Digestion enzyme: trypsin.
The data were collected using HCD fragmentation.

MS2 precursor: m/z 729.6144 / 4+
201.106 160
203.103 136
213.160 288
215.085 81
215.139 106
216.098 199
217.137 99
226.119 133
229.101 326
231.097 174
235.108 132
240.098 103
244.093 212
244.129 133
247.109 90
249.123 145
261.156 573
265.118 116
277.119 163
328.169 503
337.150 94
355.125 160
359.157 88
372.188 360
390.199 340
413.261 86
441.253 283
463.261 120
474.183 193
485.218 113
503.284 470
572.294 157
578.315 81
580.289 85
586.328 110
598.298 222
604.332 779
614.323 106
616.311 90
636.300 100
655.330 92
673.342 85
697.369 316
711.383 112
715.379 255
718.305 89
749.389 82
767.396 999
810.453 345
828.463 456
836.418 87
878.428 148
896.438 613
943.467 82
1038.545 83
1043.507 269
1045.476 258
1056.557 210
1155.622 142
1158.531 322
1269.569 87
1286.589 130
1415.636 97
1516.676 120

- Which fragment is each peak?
  int(PM-CO) = 201.106 | int(TE-CO) = 203.103 | b(2) = 213.160 | int(TL) = 215.139 | int(SQ) = 216.098 | int(PM) = 229.101 | int(TE) = 231.097 | int(QD) = 244.093 | y(2)-NH3 = 244.129 | int(YT-H2O) = 247.109 | int(FE-CO) = 249.123 | y(2) = 261.156 | int(YT) = 265.118 | int(FE) = 277.119 | int(PMV) = 328.169 | int(TEQ) = 359.157 | y(3)-H2O = 372.188 | y(3) = 390.199 | int(LPMV) = 441.253 | int(TEQD) = 474.183 | y(4) = 503.284 | int(PMVLM) = 572.294 | y(5) = 604.332 | int(PMVLMT) = 673.342 | b(6)-H2O = 697.369 | b(6) = 715.379 | y(6)-H2O = 749.389 | y(6) = 767.396 | b(7)-H2O = 810.453 | b(7) = 828.463 | y(7)-H2O = 878.428 | y(7) = 896.438 | b(9)-H2O = 1038.545 | y(8) = 1043.507 | b(9) = 1056.557 | b(10) = 1155.622 | y(9) = 1158.531 | y(10)-NH3 = 1269.569 | y(10) = 1286.589 | y(11) = 1415.636 | y(12) = 1516.676

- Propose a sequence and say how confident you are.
  1. VLSQWTLPMVLMTEQDFEYTLENK (99%)